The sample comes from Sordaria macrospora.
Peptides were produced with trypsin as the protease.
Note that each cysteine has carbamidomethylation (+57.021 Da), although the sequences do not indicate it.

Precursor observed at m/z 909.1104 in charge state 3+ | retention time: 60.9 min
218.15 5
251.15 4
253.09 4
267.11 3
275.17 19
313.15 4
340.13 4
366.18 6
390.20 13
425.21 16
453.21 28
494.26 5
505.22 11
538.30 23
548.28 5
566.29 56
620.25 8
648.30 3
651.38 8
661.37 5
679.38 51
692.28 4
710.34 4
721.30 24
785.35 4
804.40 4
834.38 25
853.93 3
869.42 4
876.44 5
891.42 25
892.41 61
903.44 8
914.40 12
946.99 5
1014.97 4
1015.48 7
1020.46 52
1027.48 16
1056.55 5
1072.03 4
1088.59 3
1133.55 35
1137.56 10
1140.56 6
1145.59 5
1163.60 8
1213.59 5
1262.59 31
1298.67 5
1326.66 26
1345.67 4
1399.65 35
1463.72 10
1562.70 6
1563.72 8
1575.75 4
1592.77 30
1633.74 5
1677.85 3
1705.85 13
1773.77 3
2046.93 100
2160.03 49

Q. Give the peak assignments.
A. y2 = 218.15, y3 = 275.17, y4 = 390.20, y5 = 505.22, y6 = 620.25, y7 = 721.30, y8 = 834.38, y9 = 1020.46, y10 = 1133.55, y11 = 1262.59, y12 = 1399.65, y13 = 1562.70, y14 = 1633.74, y18 = 2046.93, y19 = 2160.03, b4 = 453.21, b5 = 566.29, b6 = 679.38, b11 = 1163.60, b12 = 1326.66, b13 = 1463.72, b14 = 1592.77, b15 = 1705.85, y18-H2O^2+ = 1014.97, b5-H2O = 548.28, b6-H2O = 661.37, b11-H2O = 1145.59, b14-NH3 = 1575.75, a4 = 425.21, a5 = 538.30, a6 = 651.38, a12 = 1298.67, a15 = 1677.85, precursor-NH3^3+ = 903.44, internal HL = 251.15, internal DH = 253.09, internal HE = 267.11, internal PNT = 313.15, internal SDH = 340.13, internal DHL = 366.18, internal PNTTAY = 648.30, y18-H2O^2+ isotope = 1015.48

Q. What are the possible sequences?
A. ISDHLLPNTTAYHEIWLTDDDGAK
Probability: 99%

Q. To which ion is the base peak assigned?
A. What appears at m/z 2046.93 is y18, namely the last 18 residues (PNTTAYHEIWLTDDDGAK), charge 1+.